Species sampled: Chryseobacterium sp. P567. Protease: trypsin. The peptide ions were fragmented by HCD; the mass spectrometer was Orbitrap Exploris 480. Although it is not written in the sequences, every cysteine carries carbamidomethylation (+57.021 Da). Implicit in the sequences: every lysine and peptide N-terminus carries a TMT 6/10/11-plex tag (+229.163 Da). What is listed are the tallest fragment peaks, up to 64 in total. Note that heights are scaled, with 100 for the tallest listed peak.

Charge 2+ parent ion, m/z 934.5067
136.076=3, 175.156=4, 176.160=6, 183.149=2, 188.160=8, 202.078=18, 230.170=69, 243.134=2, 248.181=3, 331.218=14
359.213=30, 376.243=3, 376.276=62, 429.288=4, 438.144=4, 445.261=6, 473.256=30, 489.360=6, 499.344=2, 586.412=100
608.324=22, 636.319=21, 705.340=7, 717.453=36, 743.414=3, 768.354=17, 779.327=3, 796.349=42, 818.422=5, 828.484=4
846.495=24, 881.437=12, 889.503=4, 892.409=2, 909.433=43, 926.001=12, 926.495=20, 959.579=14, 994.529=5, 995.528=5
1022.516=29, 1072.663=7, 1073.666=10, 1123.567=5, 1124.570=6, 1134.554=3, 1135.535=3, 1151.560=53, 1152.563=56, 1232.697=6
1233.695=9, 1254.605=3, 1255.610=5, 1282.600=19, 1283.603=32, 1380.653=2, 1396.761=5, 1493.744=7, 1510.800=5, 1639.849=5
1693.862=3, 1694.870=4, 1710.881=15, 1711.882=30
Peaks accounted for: y1 376.276; y2 489.360; y3 586.412; y4 717.453; y5 846.495; y6 959.579; y7 1072.663; y8 1232.697; b1 359.213; b2 473.256; b3 636.319; b4 796.349; b5 909.433; b6 1022.516; b7 1151.560; b8 1282.600; y5-H2O 828.484; b4-NH3 779.327; b5-NH3 892.409; a1 331.218; a2 445.261; a3 608.324; a4 768.354; a5 881.437; a6 994.529; a7 1123.567; a8 1254.605; p-NH3 2+ 926.001; int. IE 243.134; int. NYC 438.144; imm Y 136.076; cleaved tag 230.170; p-NH3 2+ 13C 926.495; a6 13C 995.528; a7 13C 1124.570; b7 13C 1152.563; y8 13C 1233.695
Call: ENYCLIEMPIK 0.99
Monoisotopic mass: 1866.9989 Da
Mass error: -0.0 ppm
Bonds covered: 10 of 10
Residues the ladder does not order: none